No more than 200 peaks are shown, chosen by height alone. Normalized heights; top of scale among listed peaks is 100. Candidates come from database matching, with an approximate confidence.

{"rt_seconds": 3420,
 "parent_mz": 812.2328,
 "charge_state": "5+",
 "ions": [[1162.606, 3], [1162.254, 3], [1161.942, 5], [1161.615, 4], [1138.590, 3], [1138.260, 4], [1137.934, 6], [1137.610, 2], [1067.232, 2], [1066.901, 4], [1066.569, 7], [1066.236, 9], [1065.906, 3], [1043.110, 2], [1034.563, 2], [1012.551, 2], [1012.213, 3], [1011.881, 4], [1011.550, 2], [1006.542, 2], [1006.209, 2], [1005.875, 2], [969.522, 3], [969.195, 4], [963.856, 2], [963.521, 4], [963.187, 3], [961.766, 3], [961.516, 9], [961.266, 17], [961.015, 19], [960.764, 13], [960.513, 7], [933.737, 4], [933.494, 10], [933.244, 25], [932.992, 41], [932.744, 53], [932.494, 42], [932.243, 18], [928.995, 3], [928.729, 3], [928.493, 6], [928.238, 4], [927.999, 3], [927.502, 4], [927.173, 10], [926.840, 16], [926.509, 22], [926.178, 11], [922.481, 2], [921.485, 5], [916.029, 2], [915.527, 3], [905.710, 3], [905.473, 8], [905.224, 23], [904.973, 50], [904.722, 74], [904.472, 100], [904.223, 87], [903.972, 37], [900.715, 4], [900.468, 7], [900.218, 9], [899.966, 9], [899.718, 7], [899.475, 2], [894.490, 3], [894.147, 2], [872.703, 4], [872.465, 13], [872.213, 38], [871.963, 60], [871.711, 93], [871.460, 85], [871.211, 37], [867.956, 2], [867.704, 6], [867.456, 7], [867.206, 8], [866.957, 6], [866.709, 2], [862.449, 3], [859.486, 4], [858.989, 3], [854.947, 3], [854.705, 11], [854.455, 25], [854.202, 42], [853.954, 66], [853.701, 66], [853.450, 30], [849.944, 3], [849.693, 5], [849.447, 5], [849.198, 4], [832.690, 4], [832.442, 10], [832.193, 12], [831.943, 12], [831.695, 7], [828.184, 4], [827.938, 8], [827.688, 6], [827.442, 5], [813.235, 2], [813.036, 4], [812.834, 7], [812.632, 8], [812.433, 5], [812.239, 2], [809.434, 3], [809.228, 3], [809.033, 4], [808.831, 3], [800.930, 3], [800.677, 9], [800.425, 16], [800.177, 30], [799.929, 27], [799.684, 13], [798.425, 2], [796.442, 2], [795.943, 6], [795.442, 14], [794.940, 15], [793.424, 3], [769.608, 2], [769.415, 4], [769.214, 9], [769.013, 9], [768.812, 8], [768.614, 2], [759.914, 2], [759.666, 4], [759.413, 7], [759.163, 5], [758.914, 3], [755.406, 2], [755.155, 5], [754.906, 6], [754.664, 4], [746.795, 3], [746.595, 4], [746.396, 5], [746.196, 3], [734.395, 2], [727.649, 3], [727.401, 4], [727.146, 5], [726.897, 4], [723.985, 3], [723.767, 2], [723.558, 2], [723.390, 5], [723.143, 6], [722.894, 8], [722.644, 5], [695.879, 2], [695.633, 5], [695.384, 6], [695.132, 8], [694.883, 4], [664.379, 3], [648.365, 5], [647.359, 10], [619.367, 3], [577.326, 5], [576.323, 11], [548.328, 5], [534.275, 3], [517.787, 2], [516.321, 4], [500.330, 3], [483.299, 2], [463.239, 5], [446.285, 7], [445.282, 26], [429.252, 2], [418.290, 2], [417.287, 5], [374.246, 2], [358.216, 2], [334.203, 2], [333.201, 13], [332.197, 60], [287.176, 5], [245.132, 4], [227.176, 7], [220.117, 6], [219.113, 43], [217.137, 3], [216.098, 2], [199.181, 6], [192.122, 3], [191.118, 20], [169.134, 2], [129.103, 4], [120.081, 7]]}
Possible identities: {"AFLLMASQYQQPHENDVAALLKPISEKIQEIQTFR": "90%"}
Modified residues: none | Precursor mass error: +3.3 ppm | Explained intensity: 20% | Bonds covered: 17 of 34 | From protein: Adenylyl cyclase-associated protein 2 (CAP2, P40123) | Protein positions: 87-121 | Organism: Homo sapiens | Observed mass: 4056.128 Da
Labelled peaks:
332.197	b3+
219.113	b2+
445.282	b4+
926.509	y24+++ isotope
191.118	a2+
926.840	y24+++ 2nd isotope
794.940	y13++
795.442	y13++ isotope
333.201	b3+ isotope
926.178	y24+++
576.323	b5+
927.173	y24+++ 3rd isotope
647.359	b6+
769.214	y33^5 3rd isotope
769.013	y33^5 2nd isotope
1066.236	y27+++ isotope
768.812	y33^5 isotope
120.081	immonium F
1066.569	y27+++ 2nd isotope
446.285	b4+ isotope
795.943	y13++ 2nd isotope
220.117	b2+ isotope
417.287	a4+
648.365	b6+ isotope
921.485	y7+
548.328	a5+
577.326	b5+ isotope
1066.901	y27+++ 3rd isotope
1011.881	y26+++ isotope
809.033	prec-NH3^5 isotope
859.486	y14++ isotope
809.434	prec-NH3^5 3rd isotope
1012.213	y26+++ 2nd isotope
1065.906	y27+++
793.424	y6+
915.527	y15++
858.989	y14++
192.122	a2+ isotope
808.831	prec-NH3^5
664.379	y5+
809.228	prec-NH3^5 2nd isotope
862.449	b8+
619.367	a6+
796.442	y13++ 3rd isotope
1011.550	y26+++
734.395	b7+
922.481	y7+ isotope
1034.563	y8+
768.614	y33^5
334.203	b3+ 2nd isotope
916.029	y15++ isotope
1043.110	y18++
1012.551	y26+++ 3rd isotope
418.290	a4+ isotope
517.787	y8++

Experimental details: The origin of the sample is Homo sapiens. Digestion of the proteins employed trypsin. Precursor fragmentation: HCD.